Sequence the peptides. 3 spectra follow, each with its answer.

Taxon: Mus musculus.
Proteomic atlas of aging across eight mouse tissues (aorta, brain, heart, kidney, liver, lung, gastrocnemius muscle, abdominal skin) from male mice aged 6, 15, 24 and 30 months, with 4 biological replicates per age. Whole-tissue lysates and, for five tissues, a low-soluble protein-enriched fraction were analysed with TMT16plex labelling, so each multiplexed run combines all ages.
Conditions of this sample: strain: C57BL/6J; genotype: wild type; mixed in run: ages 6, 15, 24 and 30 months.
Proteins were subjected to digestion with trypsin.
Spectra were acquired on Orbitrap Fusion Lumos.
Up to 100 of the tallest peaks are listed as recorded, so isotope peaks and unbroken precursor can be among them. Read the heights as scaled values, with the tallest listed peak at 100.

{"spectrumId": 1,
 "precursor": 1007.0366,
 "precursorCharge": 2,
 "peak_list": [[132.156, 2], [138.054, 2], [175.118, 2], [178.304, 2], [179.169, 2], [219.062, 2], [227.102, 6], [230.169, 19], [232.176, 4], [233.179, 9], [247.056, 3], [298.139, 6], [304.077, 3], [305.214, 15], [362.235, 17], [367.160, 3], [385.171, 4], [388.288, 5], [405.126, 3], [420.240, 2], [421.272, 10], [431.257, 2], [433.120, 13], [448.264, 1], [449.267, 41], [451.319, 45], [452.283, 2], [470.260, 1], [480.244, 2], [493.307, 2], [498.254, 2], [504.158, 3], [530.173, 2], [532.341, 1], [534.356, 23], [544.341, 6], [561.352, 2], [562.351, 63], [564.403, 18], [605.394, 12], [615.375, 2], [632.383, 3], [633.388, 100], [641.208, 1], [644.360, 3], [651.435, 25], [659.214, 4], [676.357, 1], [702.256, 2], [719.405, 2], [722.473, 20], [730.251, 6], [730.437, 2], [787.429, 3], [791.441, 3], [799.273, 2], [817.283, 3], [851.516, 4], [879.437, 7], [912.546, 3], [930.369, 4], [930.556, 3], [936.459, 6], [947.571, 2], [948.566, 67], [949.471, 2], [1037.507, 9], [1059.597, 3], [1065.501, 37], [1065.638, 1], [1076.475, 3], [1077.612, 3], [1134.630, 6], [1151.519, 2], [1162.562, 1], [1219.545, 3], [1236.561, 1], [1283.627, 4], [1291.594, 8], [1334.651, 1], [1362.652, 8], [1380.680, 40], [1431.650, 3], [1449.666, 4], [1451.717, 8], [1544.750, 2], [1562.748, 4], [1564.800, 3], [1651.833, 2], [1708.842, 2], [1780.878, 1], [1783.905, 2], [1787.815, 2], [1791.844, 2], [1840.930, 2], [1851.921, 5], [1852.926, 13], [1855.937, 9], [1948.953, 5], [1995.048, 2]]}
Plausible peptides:
1. [+304.2071]-GSLAPC[+45.9877]GEPEASLK[+304.2071], 90%
Fragment annotation:
int. PC[+45.9877]-CO: 219.062
int. EP: 227.102
int. PC[+45.9877]: 247.056
int. PEA: 298.139
int. PC[+45.9877]G: 304.077
cleaved tag: 305.214
b1: 362.235
int. PEAS: 385.171
a2: 421.272
b2-H2O: 431.257
int. PC[+45.9877]GE: 433.120
b2: 449.267
y1: 451.319
int. PEASL: 498.254
int. PC[+45.9877]GEP: 530.173
a3: 534.356
b3-H2O: 544.341
b3: 562.351
y2: 564.403
a4: 605.394
b4-H2O: 615.375
b4: 633.388
y3: 651.435
int. PC[+45.9877]GEPE: 659.214
y4: 722.473
b5: 730.437
y5: 851.516
b6: 879.437
y6-H2O: 930.556
b7: 936.459
y6: 948.566
a8: 1037.507
y7-H2O: 1059.597
b8: 1065.501
y7: 1077.612
y8: 1134.630
b9: 1162.562
y9: 1283.627
b10: 1291.594
y10: 1380.680
b12-H2O: 1431.650
b12: 1449.666
y11: 1451.717
b13-H2O: 1544.750
b13: 1562.748
y12: 1564.800
y13: 1651.833

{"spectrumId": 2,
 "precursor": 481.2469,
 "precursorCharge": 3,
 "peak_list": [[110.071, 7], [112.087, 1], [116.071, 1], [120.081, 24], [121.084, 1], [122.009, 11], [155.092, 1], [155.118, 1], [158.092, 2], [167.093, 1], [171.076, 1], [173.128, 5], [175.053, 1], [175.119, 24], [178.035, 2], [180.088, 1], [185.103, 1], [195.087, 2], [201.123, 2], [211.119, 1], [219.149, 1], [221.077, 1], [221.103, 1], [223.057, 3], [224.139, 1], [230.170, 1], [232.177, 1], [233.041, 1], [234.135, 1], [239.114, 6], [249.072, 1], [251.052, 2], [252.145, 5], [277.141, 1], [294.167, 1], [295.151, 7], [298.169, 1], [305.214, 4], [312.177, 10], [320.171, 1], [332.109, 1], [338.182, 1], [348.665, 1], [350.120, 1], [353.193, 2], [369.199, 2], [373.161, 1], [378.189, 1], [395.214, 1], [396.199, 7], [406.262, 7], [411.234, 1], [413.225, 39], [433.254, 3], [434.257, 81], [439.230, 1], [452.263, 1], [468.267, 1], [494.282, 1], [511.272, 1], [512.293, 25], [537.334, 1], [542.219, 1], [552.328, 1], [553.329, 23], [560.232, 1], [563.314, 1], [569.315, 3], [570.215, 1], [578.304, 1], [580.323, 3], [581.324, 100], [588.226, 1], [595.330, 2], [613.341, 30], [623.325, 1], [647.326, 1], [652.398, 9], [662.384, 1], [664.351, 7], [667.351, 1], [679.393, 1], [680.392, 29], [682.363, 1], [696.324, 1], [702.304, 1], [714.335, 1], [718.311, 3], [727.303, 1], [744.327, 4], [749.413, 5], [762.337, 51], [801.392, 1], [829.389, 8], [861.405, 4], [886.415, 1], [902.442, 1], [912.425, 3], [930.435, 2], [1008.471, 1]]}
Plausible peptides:
1. [+304.2071]-EFVC[+45.9877]TVTHR, 90%
Fragment annotation:
H immonium: 110.071
R-NH3 immonium: 112.087
F immonium: 120.081
F immonium isotope: 121.084
y1-NH3: 158.092
int. TV-CO: 173.128
y1: 175.119
int. TV: 201.123
int. TH-CO: 211.119
int. VC[+45.9877]-CO: 221.077
int. TH-H2O: 221.103
int. C[+45.9877]T-CO: 223.057
int. C[+45.9877]T-H2O: 233.041
int. TH: 239.114
int. VC[+45.9877]: 249.072
int. C[+45.9877]T: 251.052
y2-H2O: 294.167
y2-NH3: 295.151
y5-H2O^2: 298.169
cleaved tag: 305.214
y2: 312.177
int. VTH-H2O: 320.171
int. VC[+45.9877]T-H2O: 332.109
int. VTH: 338.182
int. VC[+45.9877]T: 350.120
y6-NH3^2: 373.161
y3-H2O: 395.214
y3-NH3: 396.199
a1: 406.262
y3: 413.225
b1: 434.257
int. TVTH: 439.230
y4-H2O: 494.282
y4: 512.293
a2: 553.329
b2-H2O: 563.314
b2: 581.324
y5-H2O: 595.330
y5: 613.341
a3: 652.398
b3-H2O: 662.384
b3: 680.392
y6-H2O: 744.327
y6: 762.337
a4: 801.392
b4: 829.389
y7: 861.405
a5: 902.442
b5-H2O: 912.425
b5: 930.435
y8: 1008.471

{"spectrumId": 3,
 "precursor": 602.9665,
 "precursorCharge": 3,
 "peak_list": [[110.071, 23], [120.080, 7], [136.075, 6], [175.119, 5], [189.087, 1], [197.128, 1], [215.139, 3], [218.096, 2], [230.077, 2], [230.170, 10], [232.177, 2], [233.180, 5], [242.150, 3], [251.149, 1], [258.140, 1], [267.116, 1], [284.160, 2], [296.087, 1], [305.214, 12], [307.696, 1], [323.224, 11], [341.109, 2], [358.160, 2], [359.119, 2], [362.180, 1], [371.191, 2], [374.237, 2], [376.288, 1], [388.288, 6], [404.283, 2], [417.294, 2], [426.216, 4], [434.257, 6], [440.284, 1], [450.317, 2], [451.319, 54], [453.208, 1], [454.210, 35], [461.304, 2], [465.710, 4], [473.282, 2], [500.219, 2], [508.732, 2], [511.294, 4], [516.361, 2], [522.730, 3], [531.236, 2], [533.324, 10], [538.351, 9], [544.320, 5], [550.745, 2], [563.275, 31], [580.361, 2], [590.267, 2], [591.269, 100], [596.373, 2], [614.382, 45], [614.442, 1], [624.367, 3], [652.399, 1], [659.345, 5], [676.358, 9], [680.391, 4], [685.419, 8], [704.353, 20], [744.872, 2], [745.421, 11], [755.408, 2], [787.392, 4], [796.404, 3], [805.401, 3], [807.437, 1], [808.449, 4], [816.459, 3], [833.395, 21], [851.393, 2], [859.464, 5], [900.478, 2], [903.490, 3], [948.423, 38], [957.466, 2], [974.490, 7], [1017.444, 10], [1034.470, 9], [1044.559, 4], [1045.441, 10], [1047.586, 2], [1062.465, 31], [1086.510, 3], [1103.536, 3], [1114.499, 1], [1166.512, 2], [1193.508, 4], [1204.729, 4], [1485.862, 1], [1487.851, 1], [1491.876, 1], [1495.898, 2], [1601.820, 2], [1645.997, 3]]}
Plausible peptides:
1. [+304.2071]-C[+45.9877]HLEDNMYK[+304.2071], 90%
Fragment annotation:
H immonium: 110.071
Y immonium: 136.075
int. DN: 230.077
int. HL: 251.149
cleaved tag: 305.214
y2^2: 307.696
int. EDN-H2O: 341.109
int. LED: 358.160
int. EDN: 359.119
a1: 426.216
y1: 451.319
b1: 454.210
b5-H2O^2: 465.710
b6-H2O^2: 522.730
a2: 563.275
b2: 591.269
y2-H2O: 596.373
y2: 614.382
a3: 676.358
b3: 704.353
y3: 745.421
a4: 805.401
b4: 833.395
y4: 859.464
b5: 948.423
y5-NH3: 957.466
y5: 974.490
a6: 1034.470
b6-NH3: 1045.441
b6: 1062.465
y6-NH3: 1086.510
y6: 1103.536
b7: 1193.508